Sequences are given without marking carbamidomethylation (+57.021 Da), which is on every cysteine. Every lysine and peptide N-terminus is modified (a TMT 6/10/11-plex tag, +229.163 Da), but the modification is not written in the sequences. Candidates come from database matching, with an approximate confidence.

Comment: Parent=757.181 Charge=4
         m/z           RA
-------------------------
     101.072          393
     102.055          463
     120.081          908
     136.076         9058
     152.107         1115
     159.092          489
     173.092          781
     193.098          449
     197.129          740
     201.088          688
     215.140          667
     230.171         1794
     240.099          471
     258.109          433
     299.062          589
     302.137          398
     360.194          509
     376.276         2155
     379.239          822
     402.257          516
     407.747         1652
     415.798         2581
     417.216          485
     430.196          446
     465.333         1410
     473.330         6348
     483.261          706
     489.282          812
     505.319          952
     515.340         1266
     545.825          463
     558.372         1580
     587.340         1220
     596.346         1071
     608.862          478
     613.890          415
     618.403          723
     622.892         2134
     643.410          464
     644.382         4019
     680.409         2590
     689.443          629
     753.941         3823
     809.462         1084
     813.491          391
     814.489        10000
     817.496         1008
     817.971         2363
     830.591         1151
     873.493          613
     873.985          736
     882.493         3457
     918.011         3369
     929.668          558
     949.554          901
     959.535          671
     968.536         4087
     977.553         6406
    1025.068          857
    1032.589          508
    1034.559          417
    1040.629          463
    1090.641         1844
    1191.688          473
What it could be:
* TAIELGYLTAEQFDEWVKPK | very strong
Mods: only the fixed ones; Elemental formula: C133[13C]12H224N27[15N]3O39; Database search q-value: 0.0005; From protein: Fumarate hydratase, mitochondrial (Fh, P14408); Location: 482-501; Protein's organism: Rattus norvegicus; Observed mass: 3024.695 Da; Cleavage: one end was not made by the enzyme
Peak assignments: 101.07 Imm-Q, 102.06 Imm-E, 120.08 Imm-F, 136.08 Imm-Y, 159.09 Imm-W, 173.09 internal TA, 197.13 internal LT-H2O, 201.09 internal AE, 215.14 internal LT, 230.17 whole tag, 240.10 internal EQ-H2O, 258.11 internal EQ, 302.14 internal TAE, 376.28 y1, 402.26 b2, 415.80 y3^2, 430.20 internal TAEQ, 465.33 y4^2, 473.33 y2, 515.34 b3, 558.37 y5^2, 613.89 y6-H2O^2, 622.89 y6^2, 643.41 internal WVK, 644.38 b4, 680.41 y7^2, 753.94 y8^2, 809.46 y9-NH3^2, 814.49 b6, 817.97 y9^2, 830.59 y3, 873.49 y10-H2O^2, 873.99 y10-NH3^2, 882.49 y10^2, 918.01 y11^2, 949.55 a7, 959.54 b7-H2O, 968.54 y12^2, 977.55 b7, 1025.07 y13^2, 1090.64 b8, 1191.69 b9

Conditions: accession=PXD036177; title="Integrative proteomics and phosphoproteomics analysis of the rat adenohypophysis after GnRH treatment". Species: Rattus norvegicus. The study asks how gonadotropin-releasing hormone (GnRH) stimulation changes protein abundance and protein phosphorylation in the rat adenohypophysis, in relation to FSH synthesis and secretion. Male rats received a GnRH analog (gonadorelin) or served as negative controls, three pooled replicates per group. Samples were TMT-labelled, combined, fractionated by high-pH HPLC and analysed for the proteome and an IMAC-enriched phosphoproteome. Conditions of this sample: material: adenohypophysis; multiplexed conditions: negative control and GnRH (gonadorelin) treated. The digest was prepared with trypsin. Setup: Q Exactive HF, HCD.